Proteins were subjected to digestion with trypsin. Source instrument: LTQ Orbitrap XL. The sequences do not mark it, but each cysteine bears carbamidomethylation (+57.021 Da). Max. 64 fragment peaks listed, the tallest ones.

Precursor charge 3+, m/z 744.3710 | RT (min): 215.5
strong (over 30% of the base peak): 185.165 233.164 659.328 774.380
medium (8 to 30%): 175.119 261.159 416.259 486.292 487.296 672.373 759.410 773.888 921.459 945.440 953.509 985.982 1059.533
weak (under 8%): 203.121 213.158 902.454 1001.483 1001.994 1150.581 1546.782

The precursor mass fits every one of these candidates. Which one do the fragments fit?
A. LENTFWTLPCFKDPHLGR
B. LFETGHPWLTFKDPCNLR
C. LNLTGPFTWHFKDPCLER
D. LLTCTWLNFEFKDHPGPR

Answer: B
Ion types: b and y; matched: 2 for A, 10 for B, 2 for C and 3 for D.

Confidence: 90%
Fragment matches: 175.119 (y1); 659.328 (y5); 902.454 (y7); 1150.581 (y9); 1546.782 (y12); 773.888 (y12++); 921.459 (y15++); 985.982 (y16++); 1059.533 (y17++); 261.159 (b2); 233.164 (a2)